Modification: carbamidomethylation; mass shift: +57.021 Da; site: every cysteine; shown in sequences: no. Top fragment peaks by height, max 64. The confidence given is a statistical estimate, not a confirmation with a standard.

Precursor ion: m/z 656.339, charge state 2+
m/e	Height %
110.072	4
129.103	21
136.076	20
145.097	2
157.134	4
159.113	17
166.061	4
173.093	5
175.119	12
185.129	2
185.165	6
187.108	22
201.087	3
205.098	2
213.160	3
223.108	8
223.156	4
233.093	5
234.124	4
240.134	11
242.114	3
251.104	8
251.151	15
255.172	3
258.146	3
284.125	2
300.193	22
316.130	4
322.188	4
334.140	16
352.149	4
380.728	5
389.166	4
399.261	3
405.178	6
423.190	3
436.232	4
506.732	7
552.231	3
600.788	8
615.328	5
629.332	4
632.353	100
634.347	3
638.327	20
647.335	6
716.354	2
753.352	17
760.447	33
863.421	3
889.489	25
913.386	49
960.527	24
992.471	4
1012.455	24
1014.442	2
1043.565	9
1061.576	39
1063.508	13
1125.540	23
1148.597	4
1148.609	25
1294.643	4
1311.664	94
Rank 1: YSTAEKPVFNR [confident]
Formula: C59H90N16O18 | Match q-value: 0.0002 | From protein: Glutamine--tRNA ligase (glnS, A0ABD0BRV9) | Organism: Enterobacter cloacae | Observed mass: 1310.663 Da
Fragment ions:
y1	175.119
y3	436.232
y5	632.353
y6	760.447
y6(2+)	380.728
y7	889.489
y8	960.527
y9	1061.576
y10	1148.609
b2	251.104
b3	352.149
b4	423.190
b5	552.231
y5-NH3	615.328
y9-H2O	1043.565
b2-H2O	233.093
b3-H2O	334.140
b4-H2O	405.178
a2	223.108
p-H2O(2+)	647.335
p	1311.664
int(TA-CO)	145.097
int(TA)	173.093
int(AE)	201.087
int(EK-H2O)	240.134
int(EK)	258.146
int(STAE)	389.166
Y immonium	136.076

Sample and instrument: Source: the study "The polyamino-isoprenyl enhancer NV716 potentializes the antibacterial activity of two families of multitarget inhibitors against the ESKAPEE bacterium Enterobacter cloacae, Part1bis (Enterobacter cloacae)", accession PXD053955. Sample species: Enterobacter cloacae. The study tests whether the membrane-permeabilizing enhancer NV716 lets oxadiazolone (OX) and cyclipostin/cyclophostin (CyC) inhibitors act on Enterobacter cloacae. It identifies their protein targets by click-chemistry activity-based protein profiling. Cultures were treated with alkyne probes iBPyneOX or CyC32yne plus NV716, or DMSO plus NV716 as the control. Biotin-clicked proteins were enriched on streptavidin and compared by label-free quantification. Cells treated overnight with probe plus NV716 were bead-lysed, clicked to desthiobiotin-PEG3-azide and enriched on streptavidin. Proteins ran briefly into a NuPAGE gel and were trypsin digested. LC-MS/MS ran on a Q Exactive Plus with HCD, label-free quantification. Recorded for this sample: strain: ATCC 23355; material: cell lysate; extract: streptavidin enrichment of click-labelled proteins. Digestion protease: trypsin. The data come from Q Exactive Plus. Multiply charged fragments may be listed at their singly charged m/z, since the data were charge-deconvoluted.